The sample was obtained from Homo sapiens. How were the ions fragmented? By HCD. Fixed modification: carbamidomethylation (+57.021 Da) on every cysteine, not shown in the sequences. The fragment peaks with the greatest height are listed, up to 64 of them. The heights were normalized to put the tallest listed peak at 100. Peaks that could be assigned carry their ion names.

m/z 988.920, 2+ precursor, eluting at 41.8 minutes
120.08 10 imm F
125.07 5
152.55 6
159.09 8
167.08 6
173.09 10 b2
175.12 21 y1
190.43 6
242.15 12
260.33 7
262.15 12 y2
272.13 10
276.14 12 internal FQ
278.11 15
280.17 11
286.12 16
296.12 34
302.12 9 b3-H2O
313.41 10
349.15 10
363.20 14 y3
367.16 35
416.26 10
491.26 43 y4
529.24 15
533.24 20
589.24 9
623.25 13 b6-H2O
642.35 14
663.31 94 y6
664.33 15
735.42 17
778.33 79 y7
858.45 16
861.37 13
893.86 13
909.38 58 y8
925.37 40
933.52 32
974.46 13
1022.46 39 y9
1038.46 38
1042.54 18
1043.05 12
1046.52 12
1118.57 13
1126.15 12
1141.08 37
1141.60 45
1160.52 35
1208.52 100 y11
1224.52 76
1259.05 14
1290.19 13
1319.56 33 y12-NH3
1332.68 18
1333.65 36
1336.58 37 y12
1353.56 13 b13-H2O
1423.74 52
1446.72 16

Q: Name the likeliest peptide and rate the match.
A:
1. ATM[Oxidation]SSFQGELMDGDQTSR: 99%

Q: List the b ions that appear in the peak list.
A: b2.